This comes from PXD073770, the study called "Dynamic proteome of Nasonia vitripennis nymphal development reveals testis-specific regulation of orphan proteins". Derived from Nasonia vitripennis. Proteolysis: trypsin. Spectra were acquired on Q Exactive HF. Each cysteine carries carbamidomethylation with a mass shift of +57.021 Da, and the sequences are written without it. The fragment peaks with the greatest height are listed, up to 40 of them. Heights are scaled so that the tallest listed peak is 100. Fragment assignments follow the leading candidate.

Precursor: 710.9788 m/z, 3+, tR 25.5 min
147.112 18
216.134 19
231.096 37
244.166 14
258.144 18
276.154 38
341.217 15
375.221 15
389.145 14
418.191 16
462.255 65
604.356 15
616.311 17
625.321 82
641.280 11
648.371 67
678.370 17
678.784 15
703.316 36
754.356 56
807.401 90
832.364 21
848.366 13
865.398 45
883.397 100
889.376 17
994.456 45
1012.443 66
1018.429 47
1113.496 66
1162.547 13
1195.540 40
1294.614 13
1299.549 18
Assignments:
- y1, 147.112
- b2, 216.134
- int TE, 231.096
- y2-H2O, 258.144
- y2, 276.154
- y3, 375.221
- b4, 418.191
- y4, 462.255
- y5, 625.321
- y11-H2O²⁺, 641.280
- b7, 703.316
- y6, 754.356
- b8, 832.364
- y15-H2O²⁺, 848.366
- y7-H2O, 865.398
- y7, 883.397
- b9, 889.376
- y8, 1012.443
- b10, 1018.429
- y9, 1113.496
- y11, 1299.549
Proposed peptides: {"SKDSPSTEGETEEEYSVEK": 0.99}
Monoisotopic mass: 2129.9124 Da
Bond coverage: 14 of 18
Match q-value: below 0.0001